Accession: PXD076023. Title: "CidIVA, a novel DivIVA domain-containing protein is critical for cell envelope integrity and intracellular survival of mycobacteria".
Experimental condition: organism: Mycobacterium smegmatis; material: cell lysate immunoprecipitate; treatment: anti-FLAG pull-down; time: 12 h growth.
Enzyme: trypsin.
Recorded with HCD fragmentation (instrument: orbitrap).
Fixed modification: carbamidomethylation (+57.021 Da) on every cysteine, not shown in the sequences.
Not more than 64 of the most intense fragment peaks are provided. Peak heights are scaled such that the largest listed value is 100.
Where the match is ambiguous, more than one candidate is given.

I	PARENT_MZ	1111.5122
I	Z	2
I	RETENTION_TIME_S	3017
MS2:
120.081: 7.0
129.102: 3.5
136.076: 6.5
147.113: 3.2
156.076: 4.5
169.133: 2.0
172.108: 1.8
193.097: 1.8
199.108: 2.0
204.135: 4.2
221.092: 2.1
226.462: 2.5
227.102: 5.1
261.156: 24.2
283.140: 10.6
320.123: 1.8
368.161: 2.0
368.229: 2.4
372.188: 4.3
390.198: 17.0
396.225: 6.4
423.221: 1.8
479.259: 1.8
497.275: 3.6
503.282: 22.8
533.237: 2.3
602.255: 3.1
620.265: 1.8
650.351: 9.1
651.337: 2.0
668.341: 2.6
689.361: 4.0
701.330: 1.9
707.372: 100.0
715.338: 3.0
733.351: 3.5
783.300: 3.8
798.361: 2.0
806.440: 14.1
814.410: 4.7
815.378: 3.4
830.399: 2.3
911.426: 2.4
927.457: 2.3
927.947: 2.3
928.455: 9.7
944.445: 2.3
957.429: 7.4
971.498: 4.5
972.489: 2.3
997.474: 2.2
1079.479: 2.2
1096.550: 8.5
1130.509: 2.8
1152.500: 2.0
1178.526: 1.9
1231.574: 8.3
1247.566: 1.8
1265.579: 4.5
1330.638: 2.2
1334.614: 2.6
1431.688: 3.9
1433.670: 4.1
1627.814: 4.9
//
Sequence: SYPGQITSNM[Oxidation]FCLGFLEGGK
Confidence: high, 85%
Modifications: oxidation on M10; Precursor mass error: -3.8 ppm; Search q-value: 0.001; Neutral mass: 2221.010 Da
Peak annotations:
120.081: F immonium
129.102: y1-18
136.076: Y immonium
147.113: y1
204.135: y2
261.156: y3
283.140: PGQ internal
372.188: y4-18
390.198: y4
396.225: PGQI internal
497.275: PGQIT internal
503.282: y5
533.237: b5
650.351: y6
689.361: y7-18
707.372: y7